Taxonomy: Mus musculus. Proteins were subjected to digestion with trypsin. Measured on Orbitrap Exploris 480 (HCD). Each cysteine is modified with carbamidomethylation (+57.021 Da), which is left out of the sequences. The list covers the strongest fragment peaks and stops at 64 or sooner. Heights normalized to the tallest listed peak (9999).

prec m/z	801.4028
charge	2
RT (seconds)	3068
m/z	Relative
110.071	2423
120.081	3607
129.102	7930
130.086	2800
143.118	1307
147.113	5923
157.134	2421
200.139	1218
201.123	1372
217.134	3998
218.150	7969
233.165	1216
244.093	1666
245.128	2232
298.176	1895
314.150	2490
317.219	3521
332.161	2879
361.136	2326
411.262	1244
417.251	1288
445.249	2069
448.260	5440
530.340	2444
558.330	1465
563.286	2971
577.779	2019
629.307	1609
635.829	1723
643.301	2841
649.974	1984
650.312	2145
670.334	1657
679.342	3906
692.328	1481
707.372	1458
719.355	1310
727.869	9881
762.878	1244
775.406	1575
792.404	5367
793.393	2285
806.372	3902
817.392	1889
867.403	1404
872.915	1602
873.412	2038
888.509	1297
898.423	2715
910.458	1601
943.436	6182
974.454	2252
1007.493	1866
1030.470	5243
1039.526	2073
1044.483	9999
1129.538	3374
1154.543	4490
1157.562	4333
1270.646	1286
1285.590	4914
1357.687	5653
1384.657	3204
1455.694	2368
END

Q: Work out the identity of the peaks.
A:
  147.113 y1
  218.150 y2
  317.219 y3
  448.260 y4
  563.286 y5
  692.328 y6
  806.372 y7
  943.436 y8
  1044.483 y9
  1157.562 y10
  1270.646 y11
  635.829 y11²⁺
  1357.687 y12
  679.342 y12²⁺
  727.869 y13²⁺
  245.128 b2
  332.161 b3
  445.249 b4
  558.330 b5
  1039.526 b9
  1154.543 b10
  577.779 b10²⁺
  1285.590 b11
  643.301 b11²⁺
  1384.657 b12
  1455.694 b13
  129.102 y1-H2O
  130.086 y1-NH3
  200.139 y2-H2O
  201.123 y2-NH3
  670.334 y12-H2O²⁺
  314.150 b3-H2O
  217.134 a2
  417.251 a4
  792.404 p-H2O²⁺
  244.093 int(NE)
  298.176 int(PSL)
  411.262 int(PSLL)
  110.071 imm(H)
  120.081 imm(F)

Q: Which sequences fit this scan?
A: FPSLLTHNEN[Deamidated]MVAK [high, 99%]

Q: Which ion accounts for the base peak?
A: The peak at m/z 1044.483 is assigned to y9, which represents the last 9 residues (THNENMVAK), charge 1+.